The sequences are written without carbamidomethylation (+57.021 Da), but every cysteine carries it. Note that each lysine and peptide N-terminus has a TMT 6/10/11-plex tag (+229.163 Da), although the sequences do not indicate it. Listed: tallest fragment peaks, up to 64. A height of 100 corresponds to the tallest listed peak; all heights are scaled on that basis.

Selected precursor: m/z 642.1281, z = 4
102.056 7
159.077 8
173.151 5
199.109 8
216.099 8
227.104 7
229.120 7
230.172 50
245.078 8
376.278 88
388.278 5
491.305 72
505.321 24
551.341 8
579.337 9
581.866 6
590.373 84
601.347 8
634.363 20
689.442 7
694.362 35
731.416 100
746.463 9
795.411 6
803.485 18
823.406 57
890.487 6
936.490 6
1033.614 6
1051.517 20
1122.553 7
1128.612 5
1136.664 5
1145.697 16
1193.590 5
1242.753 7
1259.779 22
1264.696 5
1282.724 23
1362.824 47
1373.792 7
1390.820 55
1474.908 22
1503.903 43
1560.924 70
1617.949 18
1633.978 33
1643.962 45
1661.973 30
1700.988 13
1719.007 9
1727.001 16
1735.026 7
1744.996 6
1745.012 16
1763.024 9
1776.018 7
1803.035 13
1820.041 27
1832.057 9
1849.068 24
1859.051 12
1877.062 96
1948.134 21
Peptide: KHARPNPMLGTTGGVVDK
Estimated confidence: near certain
Chemical formula: C104[13C]12H196N29[15N]3O30S
Calculated monoisotopic mass: 2564.4829 Da
Precursor mass error: +0.1 ppm
Explained intensity: 64%
Source protein: Large ribosomal subunit protein uL24 (rplX, Q0K630)
Position in protein: 42-59
Protein's organism: Cupriavidus necator
Order not shown by the fragments: K1-N6
What each peak is: int. GT at 159.077 | int. TGG at 216.099 | tag ion at 230.172 | y1 at 376.278 | y2 at 491.305 | y10-H2O 2+ at 579.337 | b6 2+ at 581.866 | y3 at 590.373 | y4 at 689.442 | y5 at 746.463 | y6 at 803.485 | b6-NH3 at 1145.697 | b7-NH3 at 1242.753 | b7 at 1259.779 | a8 at 1362.824 | b8-NH3 at 1373.792 | b8 at 1390.820 | b9 at 1503.903 | b10 at 1560.924 | a11 at 1633.978 | b11-H2O at 1643.962 | b11 at 1661.973 | a12 at 1735.026 | b12-H2O at 1745.012 | b12 at 1763.024 | b13 at 1820.041 | a14 at 1849.068 | b14-H2O at 1859.051 | b14 at 1877.062

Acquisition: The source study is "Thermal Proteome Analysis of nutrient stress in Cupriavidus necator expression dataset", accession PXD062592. The biological source of the sample is Cupriavidus necator H16. The sample: strain: H16; material: cells. The peptides result from digestion with trypsin. MS used: Q Exactive. These are deconvoluted peaks, so an ion of higher charge, the precursor included, can appear at its 1+ m/z.